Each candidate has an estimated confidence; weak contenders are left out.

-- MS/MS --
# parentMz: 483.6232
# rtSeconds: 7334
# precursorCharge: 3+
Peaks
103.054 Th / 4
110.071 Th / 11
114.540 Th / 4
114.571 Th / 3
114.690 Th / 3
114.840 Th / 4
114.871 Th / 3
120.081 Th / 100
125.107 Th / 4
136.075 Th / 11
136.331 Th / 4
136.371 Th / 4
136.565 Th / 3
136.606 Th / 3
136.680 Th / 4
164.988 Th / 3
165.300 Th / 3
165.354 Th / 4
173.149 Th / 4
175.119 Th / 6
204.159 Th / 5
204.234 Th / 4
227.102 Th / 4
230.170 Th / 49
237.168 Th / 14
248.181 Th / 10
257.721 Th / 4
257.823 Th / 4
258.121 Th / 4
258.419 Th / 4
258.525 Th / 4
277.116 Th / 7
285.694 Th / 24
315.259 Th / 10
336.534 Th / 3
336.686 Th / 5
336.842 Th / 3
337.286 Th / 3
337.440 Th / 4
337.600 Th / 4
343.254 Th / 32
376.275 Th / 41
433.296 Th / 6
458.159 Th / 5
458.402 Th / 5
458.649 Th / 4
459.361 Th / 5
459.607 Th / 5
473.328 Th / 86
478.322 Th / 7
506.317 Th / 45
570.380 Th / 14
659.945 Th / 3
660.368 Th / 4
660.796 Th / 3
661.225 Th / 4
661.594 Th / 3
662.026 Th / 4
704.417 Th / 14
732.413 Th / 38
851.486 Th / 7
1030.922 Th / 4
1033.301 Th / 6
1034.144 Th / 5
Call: [+229.1629]-LYPEFPPK[+229.1629]
Conf.: near certain
Next best: nothing close
Calculated mass: 1447.8481 Da | Share of listed intensity explained: 70% | Cleavages seen: 6 of 7 | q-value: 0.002 | Stretches of unproven order: P3-E4
Explained peaks: y1 +K[+229.1629] = 376.275, y2 +P = 473.328, y2++ = 237.168, y3 +P = 570.380, y3++ = 285.694, b1 +[+229.1629]-L = 343.254, b2 +Y = 506.317, b4 +PE = 732.413, a1 = 315.259, a2 = 478.322, a4 = 704.417, internal-PE = 227.102, internal-EF = 277.116, immonium F = 120.081, immonium Y = 136.075, cleaved tag = 230.170

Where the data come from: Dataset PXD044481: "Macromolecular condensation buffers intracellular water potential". organism=Mus musculus. Sample conditions: material: primary lung fibroblasts; tmt channels: control, hypoosmotic, hyperosmotic, low temperature, high temperature (duplicates) mixed in one run. The enzyme used for digestion was trypsin. Setup: Q Exactive, HCD.